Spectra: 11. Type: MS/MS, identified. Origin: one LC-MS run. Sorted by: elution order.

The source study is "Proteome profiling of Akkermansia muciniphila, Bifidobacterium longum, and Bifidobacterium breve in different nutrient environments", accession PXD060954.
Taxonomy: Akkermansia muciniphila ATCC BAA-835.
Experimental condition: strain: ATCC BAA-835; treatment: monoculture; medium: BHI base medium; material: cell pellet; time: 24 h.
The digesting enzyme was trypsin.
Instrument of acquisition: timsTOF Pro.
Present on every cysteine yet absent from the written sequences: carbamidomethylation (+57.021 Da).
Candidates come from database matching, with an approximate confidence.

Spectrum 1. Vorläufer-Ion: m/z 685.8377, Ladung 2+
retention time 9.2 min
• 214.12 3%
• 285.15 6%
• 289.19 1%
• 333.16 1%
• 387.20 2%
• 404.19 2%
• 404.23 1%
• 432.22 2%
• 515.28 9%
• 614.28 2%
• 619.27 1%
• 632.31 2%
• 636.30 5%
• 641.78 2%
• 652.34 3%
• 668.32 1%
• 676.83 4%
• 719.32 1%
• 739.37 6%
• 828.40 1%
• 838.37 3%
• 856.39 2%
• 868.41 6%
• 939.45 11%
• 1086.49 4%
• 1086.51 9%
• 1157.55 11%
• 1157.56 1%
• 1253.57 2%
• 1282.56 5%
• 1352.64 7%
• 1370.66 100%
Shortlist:
1) VNAFAESHPEAAK [99%]
Elemental formula: C60H91N17O20
Share of listed intensity explained: 85%
Measured neutral mass: 1369.661 Da
Ions assigned: {"1370.66": "precursor", "939.45": "y9", "515.28": "y5", "1086.51": "y10", "739.37": "y7", "868.41": "y8", "285.15": "b3", "636.30": "y12^2", "676.83": "precursor-H2O^2", "652.34": "y6", "214.12": "b2", "838.37": "b8-H2O", "856.39": "b8", "404.19": "NAFA internal", "1253.57": "y12-H2O", "614.28": "b6-H2O", "432.22": "b4", "632.31": "b6", "289.19": "y3", "404.23": "a4", "333.16": "NAF internal", "1157.56": "y11", "828.40": "a8", "719.32": "b7"}

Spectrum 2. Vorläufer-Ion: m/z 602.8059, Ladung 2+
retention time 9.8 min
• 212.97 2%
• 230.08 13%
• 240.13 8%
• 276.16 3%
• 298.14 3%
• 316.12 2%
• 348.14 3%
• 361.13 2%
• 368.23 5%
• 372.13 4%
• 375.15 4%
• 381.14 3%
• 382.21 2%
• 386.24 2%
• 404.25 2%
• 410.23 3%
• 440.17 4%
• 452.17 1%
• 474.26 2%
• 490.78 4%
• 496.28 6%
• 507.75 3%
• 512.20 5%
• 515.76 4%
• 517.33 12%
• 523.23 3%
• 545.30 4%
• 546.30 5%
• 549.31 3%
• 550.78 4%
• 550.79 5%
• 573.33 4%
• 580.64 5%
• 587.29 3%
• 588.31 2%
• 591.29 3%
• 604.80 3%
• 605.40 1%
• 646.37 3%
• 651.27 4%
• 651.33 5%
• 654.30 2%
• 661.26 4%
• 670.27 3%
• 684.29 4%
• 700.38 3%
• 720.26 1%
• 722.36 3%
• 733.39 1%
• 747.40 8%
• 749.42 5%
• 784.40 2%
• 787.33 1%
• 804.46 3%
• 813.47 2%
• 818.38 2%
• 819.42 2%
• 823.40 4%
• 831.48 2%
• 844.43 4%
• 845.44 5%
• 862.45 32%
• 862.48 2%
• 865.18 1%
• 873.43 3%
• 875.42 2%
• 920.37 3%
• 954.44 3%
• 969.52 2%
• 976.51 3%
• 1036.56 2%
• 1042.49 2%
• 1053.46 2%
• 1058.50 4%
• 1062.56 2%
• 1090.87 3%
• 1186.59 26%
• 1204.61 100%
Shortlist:
1) DNIDTELKEK [99%]
Elemental formula: C50H85N13O21
Share of listed intensity explained: 45%
Measured neutral mass: 1203.597 Da
Ions assigned: {"1204.61": "precursor", "862.45": "y7", "230.08": "b2", "517.33": "y4", "845.44": "y7-NH3", "844.43": "y7-H2O", "545.30": "y9^2", "1058.50": "b9", "276.16": "y2", "670.27": "b6-H2O", "646.37": "y5", "404.25": "y3", "386.24": "y3-H2O"}

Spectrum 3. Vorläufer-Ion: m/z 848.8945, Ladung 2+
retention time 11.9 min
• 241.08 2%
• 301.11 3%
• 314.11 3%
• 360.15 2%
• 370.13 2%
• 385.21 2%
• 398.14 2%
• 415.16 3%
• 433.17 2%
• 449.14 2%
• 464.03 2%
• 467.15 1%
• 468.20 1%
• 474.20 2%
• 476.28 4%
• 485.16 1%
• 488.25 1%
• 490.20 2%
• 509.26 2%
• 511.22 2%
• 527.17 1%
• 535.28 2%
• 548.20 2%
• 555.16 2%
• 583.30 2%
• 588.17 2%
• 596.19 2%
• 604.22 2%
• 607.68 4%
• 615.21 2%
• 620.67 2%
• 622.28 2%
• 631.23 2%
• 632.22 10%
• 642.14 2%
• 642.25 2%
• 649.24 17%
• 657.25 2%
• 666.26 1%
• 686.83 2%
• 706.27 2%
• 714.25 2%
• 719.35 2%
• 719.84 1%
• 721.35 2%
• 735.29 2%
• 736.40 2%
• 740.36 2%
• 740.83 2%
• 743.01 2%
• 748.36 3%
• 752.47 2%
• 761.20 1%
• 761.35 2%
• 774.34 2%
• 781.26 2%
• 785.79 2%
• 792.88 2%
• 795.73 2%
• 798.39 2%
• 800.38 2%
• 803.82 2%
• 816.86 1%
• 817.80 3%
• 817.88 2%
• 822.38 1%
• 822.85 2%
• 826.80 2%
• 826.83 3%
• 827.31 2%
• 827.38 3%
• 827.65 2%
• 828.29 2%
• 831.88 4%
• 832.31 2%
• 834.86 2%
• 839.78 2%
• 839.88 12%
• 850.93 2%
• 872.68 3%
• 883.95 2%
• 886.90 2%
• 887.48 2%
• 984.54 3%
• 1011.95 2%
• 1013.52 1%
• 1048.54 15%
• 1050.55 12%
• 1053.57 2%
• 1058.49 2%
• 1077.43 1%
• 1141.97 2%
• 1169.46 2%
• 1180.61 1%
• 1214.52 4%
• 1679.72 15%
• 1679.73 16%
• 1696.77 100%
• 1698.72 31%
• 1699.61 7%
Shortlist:
1) NSGSSSEPNTLM[Oxidation]STIR [90%]
Elemental formula: C66H113N21O29S
Share of listed intensity explained: 41%
Measured neutral mass: 1695.774 Da
Ions assigned: {"1696.77": "precursor", "649.24": "b7", "1048.54": "y9", "839.88": "precursor-H2O^2", "632.22": "b7-NH3", "476.28": "y4", "984.54": "y9-CH4SO", "415.16": "b5-H2O", "748.36": "y14^2", "736.40": "y6", "433.17": "b5", "631.23": "b7-H2O", "719.84": "y13^2"}

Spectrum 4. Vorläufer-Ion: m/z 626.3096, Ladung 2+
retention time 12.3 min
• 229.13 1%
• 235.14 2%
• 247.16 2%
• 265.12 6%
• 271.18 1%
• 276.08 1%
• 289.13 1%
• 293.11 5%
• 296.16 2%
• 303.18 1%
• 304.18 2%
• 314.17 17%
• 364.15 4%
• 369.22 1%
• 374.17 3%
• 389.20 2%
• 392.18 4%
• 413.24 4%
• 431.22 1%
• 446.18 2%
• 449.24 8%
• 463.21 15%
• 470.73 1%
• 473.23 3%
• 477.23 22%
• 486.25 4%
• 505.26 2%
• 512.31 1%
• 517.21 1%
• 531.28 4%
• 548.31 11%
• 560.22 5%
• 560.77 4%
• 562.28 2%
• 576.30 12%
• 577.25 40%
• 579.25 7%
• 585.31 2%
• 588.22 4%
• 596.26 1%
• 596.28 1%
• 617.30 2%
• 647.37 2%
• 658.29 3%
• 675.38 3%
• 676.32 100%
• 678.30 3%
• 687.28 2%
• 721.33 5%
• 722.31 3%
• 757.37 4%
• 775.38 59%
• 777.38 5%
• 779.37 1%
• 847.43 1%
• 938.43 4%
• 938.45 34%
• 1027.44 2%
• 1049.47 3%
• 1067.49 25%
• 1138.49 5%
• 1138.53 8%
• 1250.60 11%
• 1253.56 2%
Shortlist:
1) LAEYVVNCGAR [99%]
Elemental formula: C53H86N16O17S
Share of listed intensity explained: 80%
Measured neutral mass: 1250.605 Da
Ions assigned: {"676.32": "y6", "775.38": "y7", "577.25": "y5", "938.45": "y8", "1067.49": "y9", "477.23": "b4", "314.17": "b3", "463.21": "y4", "576.30": "b5", "548.31": "a5", "449.24": "a4", "1138.53": "y10", "265.12": "EY-CO internal", "560.22": "y5-NH3", "293.11": "EY internal", "560.77": "y10-H2O^2", "392.18": "EYV internal", "364.15": "AEY internal", "675.38": "b6", "1049.47": "y9-H2O", "374.17": "EYV-H2O internal", "446.18": "y4-NH3", "296.16": "b3-H2O", "647.37": "a6", "617.30": "precursor-H2O^2", "303.18": "y3", "229.13": "y2-NH3", "289.13": "y5^2"}

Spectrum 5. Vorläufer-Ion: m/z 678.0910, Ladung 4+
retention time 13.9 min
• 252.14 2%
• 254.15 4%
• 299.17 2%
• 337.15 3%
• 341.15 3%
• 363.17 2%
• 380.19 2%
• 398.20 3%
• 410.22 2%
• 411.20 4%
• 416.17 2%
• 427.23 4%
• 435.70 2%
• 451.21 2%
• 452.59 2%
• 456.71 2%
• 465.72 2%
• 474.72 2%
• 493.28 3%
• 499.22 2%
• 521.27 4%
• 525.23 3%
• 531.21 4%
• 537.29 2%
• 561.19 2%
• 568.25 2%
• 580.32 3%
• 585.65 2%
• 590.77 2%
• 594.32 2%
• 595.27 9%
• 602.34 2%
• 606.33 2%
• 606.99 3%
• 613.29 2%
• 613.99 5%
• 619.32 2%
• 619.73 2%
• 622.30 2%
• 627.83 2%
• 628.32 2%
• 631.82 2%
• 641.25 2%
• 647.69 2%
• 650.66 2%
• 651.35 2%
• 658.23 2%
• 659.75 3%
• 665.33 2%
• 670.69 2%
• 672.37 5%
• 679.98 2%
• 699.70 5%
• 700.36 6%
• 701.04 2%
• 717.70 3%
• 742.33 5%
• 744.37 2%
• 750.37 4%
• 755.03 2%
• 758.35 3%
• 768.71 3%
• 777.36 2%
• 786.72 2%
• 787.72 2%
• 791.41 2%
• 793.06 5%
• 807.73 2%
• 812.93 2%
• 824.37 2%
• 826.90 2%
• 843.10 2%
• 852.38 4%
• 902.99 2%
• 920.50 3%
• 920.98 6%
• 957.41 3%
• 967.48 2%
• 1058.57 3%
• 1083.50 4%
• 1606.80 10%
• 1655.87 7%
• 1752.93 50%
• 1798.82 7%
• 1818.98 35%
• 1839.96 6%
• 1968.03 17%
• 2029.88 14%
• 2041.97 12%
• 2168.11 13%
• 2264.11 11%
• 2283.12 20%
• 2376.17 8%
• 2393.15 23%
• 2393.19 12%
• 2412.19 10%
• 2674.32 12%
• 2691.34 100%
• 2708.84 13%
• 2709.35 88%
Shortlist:
1) QGIQDAEQSPGDKPVTWSISRPNAK [90%]
Elemental formula: C116H185N35O40
Share of listed intensity explained: 41%
Measured neutral mass: 2708.335 Da
Ions assigned: {"2709.35": "precursor", "1752.93": "y16", "2283.12": "y21", "1968.03": "y18", "2168.11": "y20", "2393.19": "y22-H2O", "2264.11": "b21-NH3", "1655.87": "y15", "1839.96": "y17", "699.70": "y19^3", "613.99": "y17^3", "742.33": "b7", "521.27": "y9-NH3^2", "852.38": "b8-H2O", "427.23": "b4", "580.32": "y10^2", "920.50": "y17^2", "525.23": "b5-NH3", "957.41": "b9", "398.20": "PGDK internal", "1058.57": "y9", "416.17": "AEQS internal", "299.17": "b3", "594.32": "PGDKPV internal", "452.59": "y12^3", "613.29": "b6"}

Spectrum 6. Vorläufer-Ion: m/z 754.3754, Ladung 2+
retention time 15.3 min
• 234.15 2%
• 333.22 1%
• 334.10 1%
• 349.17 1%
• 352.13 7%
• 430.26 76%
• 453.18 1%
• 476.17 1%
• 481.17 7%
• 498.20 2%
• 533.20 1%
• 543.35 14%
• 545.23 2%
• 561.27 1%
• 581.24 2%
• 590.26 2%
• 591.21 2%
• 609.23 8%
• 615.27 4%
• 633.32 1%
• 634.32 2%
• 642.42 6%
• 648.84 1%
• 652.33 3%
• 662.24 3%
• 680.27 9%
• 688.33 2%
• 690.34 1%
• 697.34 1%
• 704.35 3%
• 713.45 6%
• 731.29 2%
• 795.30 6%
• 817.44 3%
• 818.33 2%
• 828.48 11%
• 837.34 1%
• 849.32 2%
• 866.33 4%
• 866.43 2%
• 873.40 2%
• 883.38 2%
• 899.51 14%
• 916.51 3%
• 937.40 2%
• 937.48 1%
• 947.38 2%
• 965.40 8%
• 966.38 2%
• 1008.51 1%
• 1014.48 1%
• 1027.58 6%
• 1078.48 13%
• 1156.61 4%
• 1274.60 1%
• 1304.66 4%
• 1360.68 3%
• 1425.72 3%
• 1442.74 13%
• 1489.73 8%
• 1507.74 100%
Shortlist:
1) FGM[Oxidation]EQADAVIPVSK [99%]
Elemental formula: C66H106N16O22S
Share of listed intensity explained: 80%
Measured neutral mass: 1506.736 Da
Ions assigned: {"1507.74": "precursor", "430.26": "y4", "543.35": "y5", "899.51": "y9", "1078.48": "b10", "828.48": "y8", "680.27": "b6", "609.23": "b5", "965.40": "b9", "481.17": "b4", "352.13": "b3", "642.42": "y6", "1027.58": "y10", "795.30": "b7", "713.45": "y7", "866.33": "b8", "1156.61": "y11", "1360.68": "y13", "652.33": "y12^2", "234.15": "y2", "545.23": "b5-CH4SO", "731.29": "b7-CH4SO", "937.40": "a9", "581.24": "a5", "947.38": "b9-H2O", "1274.60": "b12", "453.18": "a4", "1014.48": "b10-CH4SO", "334.10": "GM[Oxidation]E internal"}
Apparently also in the isolation window: LNM[Oxidation]DVVLAGVQSDK, 2+, precursor 752.89. Ions: y3 349.17, y6 633.32, b6 688.33, y7 704.35, y8 817.44, y9 916.51

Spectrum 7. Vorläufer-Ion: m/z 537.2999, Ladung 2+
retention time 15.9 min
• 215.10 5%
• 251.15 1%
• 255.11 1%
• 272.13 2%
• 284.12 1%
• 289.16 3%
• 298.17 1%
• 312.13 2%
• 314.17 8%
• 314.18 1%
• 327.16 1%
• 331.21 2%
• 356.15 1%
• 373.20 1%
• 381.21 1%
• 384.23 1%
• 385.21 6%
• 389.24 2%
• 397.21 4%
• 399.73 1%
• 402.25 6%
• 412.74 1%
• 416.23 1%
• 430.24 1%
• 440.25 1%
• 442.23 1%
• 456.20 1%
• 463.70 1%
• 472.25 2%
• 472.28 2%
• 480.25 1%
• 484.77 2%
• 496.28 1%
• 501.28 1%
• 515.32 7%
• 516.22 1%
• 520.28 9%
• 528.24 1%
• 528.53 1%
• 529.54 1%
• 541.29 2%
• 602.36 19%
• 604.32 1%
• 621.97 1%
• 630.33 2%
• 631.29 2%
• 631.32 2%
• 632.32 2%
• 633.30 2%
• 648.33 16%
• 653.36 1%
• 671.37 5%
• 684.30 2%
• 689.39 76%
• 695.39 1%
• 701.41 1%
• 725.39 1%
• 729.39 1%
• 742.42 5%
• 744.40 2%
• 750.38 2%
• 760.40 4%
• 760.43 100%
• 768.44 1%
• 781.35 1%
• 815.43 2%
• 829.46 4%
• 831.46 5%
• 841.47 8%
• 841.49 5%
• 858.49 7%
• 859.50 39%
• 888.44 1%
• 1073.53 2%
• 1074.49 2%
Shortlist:
1) DVVASSLLNR [99%]
Elemental formula: C45H80N14O16
Share of listed intensity explained: 69%
Measured neutral mass: 1072.585 Da
Ions assigned: {"760.43": "y7", "689.39": "y6", "859.50": "y8", "602.36": "y5", "314.17": "b3", "515.32": "y4", "402.25": "y3", "385.21": "b4", "742.42": "y7-H2O", "215.10": "b2", "671.37": "y6-H2O", "841.49": "y8-H2O", "289.16": "y2", "272.13": "y2-NH3", "384.23": "y3-H2O"}

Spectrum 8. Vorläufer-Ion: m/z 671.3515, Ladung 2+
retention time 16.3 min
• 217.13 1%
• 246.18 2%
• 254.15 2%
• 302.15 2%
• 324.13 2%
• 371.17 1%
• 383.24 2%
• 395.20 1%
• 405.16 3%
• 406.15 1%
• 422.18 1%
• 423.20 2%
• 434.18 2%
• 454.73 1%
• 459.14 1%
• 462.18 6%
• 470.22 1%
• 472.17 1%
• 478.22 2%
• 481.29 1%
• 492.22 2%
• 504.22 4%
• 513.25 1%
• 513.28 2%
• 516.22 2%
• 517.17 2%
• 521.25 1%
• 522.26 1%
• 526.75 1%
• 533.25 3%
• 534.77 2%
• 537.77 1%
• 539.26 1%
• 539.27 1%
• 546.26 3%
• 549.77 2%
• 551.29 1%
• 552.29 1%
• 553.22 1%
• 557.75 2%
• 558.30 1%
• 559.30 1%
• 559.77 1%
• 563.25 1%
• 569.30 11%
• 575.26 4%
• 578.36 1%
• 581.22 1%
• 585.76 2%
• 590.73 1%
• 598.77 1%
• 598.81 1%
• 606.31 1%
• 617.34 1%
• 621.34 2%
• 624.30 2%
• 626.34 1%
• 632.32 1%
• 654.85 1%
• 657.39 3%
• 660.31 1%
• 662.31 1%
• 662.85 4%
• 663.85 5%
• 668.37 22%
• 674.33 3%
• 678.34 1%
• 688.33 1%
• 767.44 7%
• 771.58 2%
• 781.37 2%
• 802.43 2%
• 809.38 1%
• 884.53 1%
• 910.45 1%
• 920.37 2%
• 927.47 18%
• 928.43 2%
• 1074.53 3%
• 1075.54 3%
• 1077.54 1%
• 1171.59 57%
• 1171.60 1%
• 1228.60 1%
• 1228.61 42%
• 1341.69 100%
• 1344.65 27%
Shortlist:
1) IGPFCVVGEHVK [99%]
Elemental formula: C61H96N16O16S
Share of listed intensity explained: 68%
Measured neutral mass: 1340.688 Da
Ions assigned: {"1341.69": "precursor", "1171.59": "y10", "1228.61": "y11", "668.37": "y6", "927.47": "y8", "569.30": "y5", "767.44": "y7", "462.18": "GPFC internal", "575.26": "b5", "1075.54": "y9 iso1", "674.33": "b6", "1074.53": "y9", "246.18": "y2", "324.13": "GEH internal", "383.24": "y3", "302.15": "GPF internal", "537.77": "y9^2", "910.45": "y8-NH3", "551.29": "y5-H2O", "660.31": "PFCVVG internal"}

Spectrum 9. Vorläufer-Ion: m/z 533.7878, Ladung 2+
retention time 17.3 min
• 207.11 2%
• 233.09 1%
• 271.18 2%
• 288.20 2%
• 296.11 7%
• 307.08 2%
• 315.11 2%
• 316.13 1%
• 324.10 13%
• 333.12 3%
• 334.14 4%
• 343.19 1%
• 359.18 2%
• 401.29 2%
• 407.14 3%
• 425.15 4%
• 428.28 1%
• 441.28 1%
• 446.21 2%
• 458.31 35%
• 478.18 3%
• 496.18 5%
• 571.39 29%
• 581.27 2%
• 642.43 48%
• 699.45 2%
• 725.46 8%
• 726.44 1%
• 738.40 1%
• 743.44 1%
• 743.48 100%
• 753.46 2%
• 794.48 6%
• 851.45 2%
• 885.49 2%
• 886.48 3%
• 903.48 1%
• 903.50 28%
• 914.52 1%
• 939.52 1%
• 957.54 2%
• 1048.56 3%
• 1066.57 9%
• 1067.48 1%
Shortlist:
1) YCTAIGLIR [99%]
Elemental formula: C47H79N13O13S
Share of listed intensity explained: 89%
Measured neutral mass: 1065.561 Da
Ions assigned: {"743.48": "y7", "642.43": "y6", "458.31": "y4", "571.39": "y5", "903.50": "y8", "324.10": "b2", "1066.57": "precursor", "725.46": "y7-H2O", "296.11": "a2", "496.18": "b4", "425.15": "b3", "407.14": "b3-H2O", "333.12": "CTA internal", "886.48": "y8-NH3", "478.18": "b4-H2O", "401.29": "y3", "271.18": "y2-NH3", "885.49": "y8-H2O", "446.21": "CTAI internal", "288.20": "y2", "315.11": "CTA-H2O internal", "343.19": "TAIG internal", "441.28": "y4-NH3", "726.44": "y7-NH3"}

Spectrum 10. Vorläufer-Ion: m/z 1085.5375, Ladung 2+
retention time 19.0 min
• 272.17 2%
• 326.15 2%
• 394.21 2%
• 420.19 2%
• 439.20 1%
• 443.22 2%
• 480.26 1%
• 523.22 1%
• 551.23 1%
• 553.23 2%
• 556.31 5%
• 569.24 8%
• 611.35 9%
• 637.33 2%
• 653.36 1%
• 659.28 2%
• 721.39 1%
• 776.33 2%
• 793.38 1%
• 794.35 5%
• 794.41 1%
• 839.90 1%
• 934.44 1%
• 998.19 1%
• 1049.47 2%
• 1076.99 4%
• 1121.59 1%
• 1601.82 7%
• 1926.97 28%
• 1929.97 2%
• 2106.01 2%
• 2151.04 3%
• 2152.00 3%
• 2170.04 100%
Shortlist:
1) ENPPMPGAPASPADNLPELPR [90%]
Elemental formula: C94H148N26O31S
Share of listed intensity explained: 82%
Measured neutral mass: 2169.060 Da
Ions assigned: {"2170.04": "precursor", "1926.97": "y19", "611.35": "y5", "569.24": "b5", "1601.82": "y16", "794.35": "b8", "776.33": "b8-H2O", "1049.47": "b11", "272.17": "y2", "420.19": "b4-H2O", "394.21": "PGAPA internal", "326.15": "PPM internal", "551.23": "b5-H2O", "1121.59": "y10"}

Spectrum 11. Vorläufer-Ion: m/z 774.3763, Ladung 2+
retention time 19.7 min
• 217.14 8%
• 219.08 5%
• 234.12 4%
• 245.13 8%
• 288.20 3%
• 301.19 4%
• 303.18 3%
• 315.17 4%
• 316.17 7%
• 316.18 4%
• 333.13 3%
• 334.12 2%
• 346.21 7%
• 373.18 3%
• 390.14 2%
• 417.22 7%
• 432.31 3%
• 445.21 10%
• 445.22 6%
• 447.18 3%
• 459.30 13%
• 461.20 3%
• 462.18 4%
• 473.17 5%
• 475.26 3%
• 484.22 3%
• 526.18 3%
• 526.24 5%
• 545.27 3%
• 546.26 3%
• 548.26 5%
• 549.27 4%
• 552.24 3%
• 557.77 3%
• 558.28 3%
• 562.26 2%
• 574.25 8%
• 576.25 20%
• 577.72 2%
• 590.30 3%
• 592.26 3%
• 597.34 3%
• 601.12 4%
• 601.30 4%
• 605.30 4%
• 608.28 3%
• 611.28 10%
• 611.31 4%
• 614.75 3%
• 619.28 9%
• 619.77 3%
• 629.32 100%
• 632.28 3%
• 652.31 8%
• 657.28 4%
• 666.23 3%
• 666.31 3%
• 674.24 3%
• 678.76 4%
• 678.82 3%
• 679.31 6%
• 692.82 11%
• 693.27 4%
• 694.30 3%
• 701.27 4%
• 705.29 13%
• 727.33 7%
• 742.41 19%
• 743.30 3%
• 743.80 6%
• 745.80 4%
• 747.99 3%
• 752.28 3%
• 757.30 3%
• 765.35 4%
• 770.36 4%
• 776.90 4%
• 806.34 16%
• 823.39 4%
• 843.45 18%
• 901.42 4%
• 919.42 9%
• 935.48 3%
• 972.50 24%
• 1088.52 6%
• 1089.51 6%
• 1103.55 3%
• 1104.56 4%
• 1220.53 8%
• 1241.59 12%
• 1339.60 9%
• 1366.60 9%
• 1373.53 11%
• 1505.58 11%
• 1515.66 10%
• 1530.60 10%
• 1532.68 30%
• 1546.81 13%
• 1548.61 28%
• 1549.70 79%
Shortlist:
1) MLAEMETIPEDLR [99%]
Elemental formula: C65H110N16O23S2
Share of listed intensity explained: 36%
Measured neutral mass: 1546.738 Da
Ions assigned: {"629.32": "y5", "972.50": "y8", "576.25": "b5", "742.41": "y6", "843.45": "y7", "806.34": "b7", "705.29": "b6", "445.21": "b4", "919.42": "b8", "652.31": "y11^2", "217.14": "a2", "245.13": "b2", "316.17": "b3", "548.26": "a5", "901.42": "b8-H2O", "611.31": "y5-H2O", "1104.56": "y9 iso1", "1103.55": "y9", "288.20": "y2", "608.28": "y10-NH3^2"}